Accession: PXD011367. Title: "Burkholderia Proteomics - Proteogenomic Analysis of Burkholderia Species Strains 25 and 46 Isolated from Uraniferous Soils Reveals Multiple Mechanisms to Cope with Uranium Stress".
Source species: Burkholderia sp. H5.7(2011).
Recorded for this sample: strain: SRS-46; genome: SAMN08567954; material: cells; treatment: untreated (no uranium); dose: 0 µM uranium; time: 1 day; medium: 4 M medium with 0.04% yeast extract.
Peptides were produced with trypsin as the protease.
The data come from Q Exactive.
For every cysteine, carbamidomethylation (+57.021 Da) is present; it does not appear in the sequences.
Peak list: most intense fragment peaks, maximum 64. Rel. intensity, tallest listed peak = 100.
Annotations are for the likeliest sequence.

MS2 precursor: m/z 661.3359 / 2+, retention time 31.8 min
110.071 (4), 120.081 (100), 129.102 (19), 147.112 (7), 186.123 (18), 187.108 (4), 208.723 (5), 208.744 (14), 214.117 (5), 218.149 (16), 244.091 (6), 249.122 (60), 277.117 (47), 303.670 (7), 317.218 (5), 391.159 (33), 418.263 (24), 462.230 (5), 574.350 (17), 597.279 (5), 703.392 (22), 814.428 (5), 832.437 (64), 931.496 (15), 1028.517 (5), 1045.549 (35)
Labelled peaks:
147.112  y1
218.149  y2
317.218  y3
418.263  y4
574.350  y6
703.392  y7
832.437  y8
931.496  y9
1045.549  y10
277.117  b2
391.159  b3
129.102  y1-H2O
814.428  y8-H2O
1028.517  y10-NH3
249.122  a2
186.123  int(NV-CO)
214.117  int(NV)
244.091  int(EN)
120.081  imm F
Likeliest peptide: FENVEEGVTVAK [confident, 99%]
Modified residues: none | Matched intensity: 92% | Bond coverage: 9 of 11 | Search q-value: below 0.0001 | Precursor neutral mass: 1320.657 Da | Residues whose order the peaks leave open: F1-E2, G7-V8